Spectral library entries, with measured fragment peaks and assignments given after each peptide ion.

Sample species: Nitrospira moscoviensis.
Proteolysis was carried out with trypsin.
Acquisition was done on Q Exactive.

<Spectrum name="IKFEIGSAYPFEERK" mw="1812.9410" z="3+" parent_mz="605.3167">
<MZ>129.1017 130.0647 132.0798 136.0751 147.1115 153.5782 158.0920 159.0906 162.0898 170.0587 171.0747 171.1120 172.1070 175.1179 180.1008 181.0603 181.0959 185.1633 186.0903 187.1435 197.1268 198.0857 198.1234 199.1061 201.1225 213.1582 215.1385 216.1334 217.1333 219.0788 226.1178 231.1110 232.1399 240.1316 242.1855 245.1264 249.1222 261.1251 277.1167 291.1323 301.1858 304.0942 304.1609 325.1602 331.1418 343.1710 351.1626 353.1555 360.1962 373.1131 386.7171 403.2103 424.1935 432.2566 433.2018 450.7646 473.2807 477.2440 483.2660 499.2594 518.2949 535.7730 543.3201 561.2968 567.2725 570.2971 574.3281 601.2968 625.3127 645.8251 646.3137 653.8214 659.3160 670.3839 675.3755 677.3168 683.3787 684.3771 708.3651 709.3569 728.4034 733.3859 738.3643 754.4227 755.4112 772.4268 787.4004 788.3862 805.4149 828.4558 837.3824 840.4903 846.4703 853.9041 900.5253 968.4805 987.5530 1000.5204 1039.5236 1183.5577</MZ>
<i>92.4 11.2 3.1 47.9 5.6 2.7 4.5 13.2 8.2 4.8 2.7 8.7 2.7 12.3 7.4 3.1 3.9 6.2 12.6 4.6 3.3 2.8 2.6 2.7 4.9 3.5 4.5 13.9 6.7 3.1 3.7 2.9 8.9 3.4 3.4 4.9 47.5 2.4 21.5 3.6 5.7 2.8 4.1 2.7 5.0 3.9 2.4 3.0 11.9 2.6 6.8 19.0 2.5 5.7 2.5 4.5 10.9 4.3 2.8 2.8 3.3 2.5 2.7 7.0 2.9 11.5 17.5 2.4 4.8 4.1 2.8 3.0 2.5 15.1 15.0 9.6 2.9 3.1 10.9 5.3 5.7 3.8 2.4 6.2 5.3 100.0 3.4 4.4 39.7 2.7 2.8 3.0 2.8 2.5 2.8 6.2 8.3 4.5 3.0 3.7</i>
<assignment>"y1-H2O" "" "" "immonium Y" "y1" "" "" "" "" "" "" "" "" "" "" "" "" "" "" "" "" "" "" "" "" "" "" "" "" "" "" "" "" "" "b2" "" "" "" "" "" "" "" "" "" "" "" "" "" "" "" "" "y6²⁺" "" "y3" "" "" "" "" "" "" "b4" "" "" "y4" "" "" "" "" "" "" "" "" "PFEER internal" "b6-H2O" "" "" "" "" "y5" "" "" "" "" "" "" "" "y6-H2O" "y6-NH3" "y6" "b8-H2O" "" "" "b8" "" "" "y7" "" "" "y8" "y10"</assignment>
</Spectrum>
Confidence in the match: almost certain

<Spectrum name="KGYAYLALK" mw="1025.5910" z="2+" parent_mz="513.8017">
<MZ>72.0811 72.5361 72.5398 74.0606 77.2653 84.0448 84.0810 86.0966 101.0708 101.1075 104.0529 110.0711 112.0870 116.7115 117.5953 120.0808 120.6697 124.1833 129.1018 130.0858 136.0755 147.1121 153.1018 153.5897 168.1613 169.0966 171.1121 175.1183 183.1484 186.1228 187.1071 187.1433 197.1287 199.1083 204.1036 209.0625 211.1434 226.1191 230.7093 242.1475 244.1643 260.1960 289.7274 301.0428 314.1820 331.2323 354.2115 370.6031 374.3334 398.6925 455.7166 456.2246 463.7824 470.4153 475.2840 643.3259 644.3450 680.3414 716.4188 767.3934 814.3669 898.4821 912.4781 973.7430</MZ>
<i>23.5 3.3 21.6 7.7 3.3 5.0 100.0 90.0 4.4 5.0 5.0 32.7 5.7 3.8 5.3 11.0 3.5 3.4 65.0 25.7 13.8 29.4 7.1 3.8 4.5 4.1 7.2 19.8 9.3 4.9 4.5 7.1 5.0 4.7 4.8 5.4 6.1 4.3 4.0 3.9 10.2 8.1 3.5 4.9 3.8 5.7 11.1 4.2 4.1 4.0 4.6 7.3 4.5 5.1 3.8 4.8 3.8 4.7 9.0 6.2 5.7 10.4 4.4 5.4</i>
<assignment>"" "" "" "" "" "" "immonium K-NH3" "immonium L/I" "" "a1" "" "" "" "" "" "" "" "" "y1-H2O" "y1-NH3" "immonium Y" "y1" "" "" "" "b2-NH3" "" "" "" "b2" "" "" "" "" "" "" "" "" "" "" "" "y2" "" "" "" "y3" "" "" "" "" "" "" "" "" "" "" "" "" "" "" "" "" "" ""</assignment>
</Spectrum>
Confidence in the match: almost certain